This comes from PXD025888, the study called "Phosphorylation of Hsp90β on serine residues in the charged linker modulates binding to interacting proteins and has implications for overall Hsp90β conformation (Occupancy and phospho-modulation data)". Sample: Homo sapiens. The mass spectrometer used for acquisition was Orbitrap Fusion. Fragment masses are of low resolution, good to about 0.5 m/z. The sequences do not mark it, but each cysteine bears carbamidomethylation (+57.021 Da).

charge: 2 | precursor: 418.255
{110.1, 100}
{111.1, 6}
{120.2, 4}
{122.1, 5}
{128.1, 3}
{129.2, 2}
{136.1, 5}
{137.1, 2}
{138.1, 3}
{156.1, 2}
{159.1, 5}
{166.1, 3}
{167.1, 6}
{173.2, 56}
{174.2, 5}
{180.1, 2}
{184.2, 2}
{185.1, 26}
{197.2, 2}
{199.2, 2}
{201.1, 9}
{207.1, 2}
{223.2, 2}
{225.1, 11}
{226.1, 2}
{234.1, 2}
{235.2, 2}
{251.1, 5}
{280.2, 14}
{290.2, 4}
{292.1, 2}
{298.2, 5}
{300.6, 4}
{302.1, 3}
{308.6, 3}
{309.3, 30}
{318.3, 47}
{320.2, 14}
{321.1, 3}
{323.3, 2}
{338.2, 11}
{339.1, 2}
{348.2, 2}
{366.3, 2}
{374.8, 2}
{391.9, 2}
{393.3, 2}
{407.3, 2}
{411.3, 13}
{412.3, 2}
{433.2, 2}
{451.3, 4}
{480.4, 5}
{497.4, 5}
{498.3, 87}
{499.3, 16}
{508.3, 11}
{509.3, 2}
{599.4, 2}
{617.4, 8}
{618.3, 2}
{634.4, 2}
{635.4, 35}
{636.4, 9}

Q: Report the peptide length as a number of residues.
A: The peptide is 7 residues long.

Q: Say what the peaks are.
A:
* 110.1 = Imm-H
* 167.1 = y1-H2O
* 173.2 = a2
* 185.1 = y1
* 201.1 = b2
* 280.2 = y2-H2O
* 298.2 = y2
* 309.3 = y5-H2O 2+
* 318.3 = y5 2+
* 320.2 = b3-H2O
* 338.2 = b3
* 374.8 = y6 2+
* 407.3 = b4-H2O
* 411.3 = y3
* 412.3 = y3 iso1
* 480.4 = y4-H2O
* 498.3 = y4
* 499.3 = y4 iso1
* 617.4 = y5-H2O
* 635.4 = y5
* 636.4 = y5 iso1

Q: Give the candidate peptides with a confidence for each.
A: SLHSIIR[+10.0083], probability 0.99